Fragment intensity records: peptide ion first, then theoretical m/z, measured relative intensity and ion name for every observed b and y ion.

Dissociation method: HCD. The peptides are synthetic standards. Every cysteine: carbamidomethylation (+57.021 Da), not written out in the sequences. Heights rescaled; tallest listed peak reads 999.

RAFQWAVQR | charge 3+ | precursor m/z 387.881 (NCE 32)
175.119 ; intensité 999 = y1
201.627 ; intensité 20 = y3++
228.146 ; intensité 116 = b2
303.178 ; intensité 290 = y2
375.214 ; intensité 282 = b3
402.246 ; intensité 502 = y3
473.283 ; intensité 591 = y4
503.267 ; intensité 510 = y8++
503.272 ; intensité 510 = b4
659.362 ; intensité 195 = y5
689.352 ; intensité 91 = b5

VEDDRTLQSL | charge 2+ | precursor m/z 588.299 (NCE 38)
132.102 ; intensité 580 = y1
219.134 ; intensité 684 = y2
229.118 ; intensité 370 = b2
344.145 ; intensité 26 = b3
347.193 ; intensité 39 = y3
358.664 ; intensité 19 = b6++
459.172 ; intensité 18 = b4
615.273 ; intensité 192 = b5
716.321 ; intensité 308 = b6
717.425 ; intensité 159 = y6
829.405 ; intensité 524 = b7
832.452 ; intensité 403 = y7
947.479 ; intensité 999 = y8
957.464 ; intensité 515 = b8
1044.496 ; intensité 73 = b9
1076.522 ; intensité 522 = y9

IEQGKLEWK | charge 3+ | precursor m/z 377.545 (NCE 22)
147.113 ; intensité 70 = y1
243.134 ; intensité 172 = b2
278.658 ; intensité 4 = b5++
288.163 ; intensité 21 = y4++
333.192 ; intensité 250 = y2
335.200 ; intensité 7 = b6++
352.211 ; intensité 19 = y5++
371.193 ; intensité 15 = b3
380.721 ; intensité 108 = y6++
399.721 ; intensité 9 = b7++
444.751 ; intensité 337 = y7++
462.235 ; intensité 50 = y3
492.761 ; intensité 22 = b8++
509.272 ; intensité 999 = y8++
556.309 ; intensité 35 = b5
575.319 ; intensité 103 = y4
703.414 ; intensité 15 = y5
760.435 ; intensité 117 = y6
798.436 ; intensité 10 = b7

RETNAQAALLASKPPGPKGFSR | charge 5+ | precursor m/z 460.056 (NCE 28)
175.119 ; intensité 62 = y1
251.124 ; intensité 101 = b4++
286.643 ; intensité 275 = b5++
350.672 ; intensité 70 = b6++
374.709 ; intensité 29 = y7++
386.191 ; intensité 43 = b7++
386.552 ; intensité 31 = y11+++
387.199 ; intensité 100 = b3
410.231 ; intensité 215 = y12+++
423.235 ; intensité 112 = y8++
447.926 ; intensité 426 = y13+++
466.241 ; intensité 87 = y4
471.761 ; intensité 617 = y9++
484.604 ; intensité 35 = b14+++
485.621 ; intensité 366 = y14+++
501.242 ; intensité 681 = b4
509.300 ; intensité 396 = y15+++
532.979 ; intensité 745 = y16+++
535.809 ; intensité 92 = y10++
572.279 ; intensité 438 = b5
575.665 ; intensité 123 = y17+++
579.325 ; intensité 414 = y11++
614.844 ; intensité 999 = y12++
671.385 ; intensité 571 = y13++
700.337 ; intensité 113 = b6
727.928 ; intensité 142 = y14++
845.463 ; intensité 114 = y8
942.516 ; intensité 152 = y9

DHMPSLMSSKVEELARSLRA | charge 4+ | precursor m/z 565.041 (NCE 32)
253.093 ; intensité 718 = b2
359.240 ; intensité 12 = y3
384.134 ; intensité 352 = b3
393.751 ; intensité 64 = y7++
424.586 ; intensité 32 = y11+++
446.272 ; intensité 26 = y4
450.191 ; intensité 13 = b8++
453.597 ; intensité 53 = y12+++
458.272 ; intensité 69 = y8++
482.607 ; intensité 90 = y13+++
522.793 ; intensité 82 = y9++
526.287 ; intensité 70 = y14+++
563.982 ; intensité 71 = y15+++
568.218 ; intensité 77 = b5
572.328 ; intensité 380 = y10++
592.993 ; intensité 84 = y16+++
625.344 ; intensité 999 = y17+++
636.375 ; intensité 180 = y11++
669.024 ; intensité 362 = y18+++
679.891 ; intensité 221 = y12++
681.302 ; intensité 125 = b6
723.407 ; intensité 600 = y13++
736.331 ; intensité 23 = b13++
788.927 ; intensité 306 = y14++
812.343 ; intensité 36 = b7
845.469 ; intensité 123 = y15++
888.985 ; intensité 203 = y16++
937.512 ; intensité 54 = y17++

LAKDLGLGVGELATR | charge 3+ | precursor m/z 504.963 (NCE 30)
175.119 ; intensité 77 = y1
185.128 ; intensité 89 = b2
230.648 ; intensité 19 = y4++
276.167 ; intensité 64 = y2
295.169 ; intensité 14 = y5++
347.204 ; intensité 212 = y3
356.224 ; intensité 16 = b7++
373.214 ; intensité 39 = y7++
384.734 ; intensité 56 = b8++
428.250 ; intensité 37 = b4
434.269 ; intensité 21 = b9++
458.267 ; intensité 25 = y9++
460.288 ; intensité 289 = y4
589.330 ; intensité 160 = y5
598.356 ; intensité 94 = b6
646.352 ; intensité 999 = y6
664.880 ; intensité 62 = y13++
700.399 ; intensité 132 = y14++
711.440 ; intensité 76 = b7
745.420 ; intensité 52 = y7
768.461 ; intensité 339 = b8
802.442 ; intensité 121 = y8
867.530 ; intensité 49 = b9
924.551 ; intensité 28 = b10
1053.594 ; intensité 31 = b11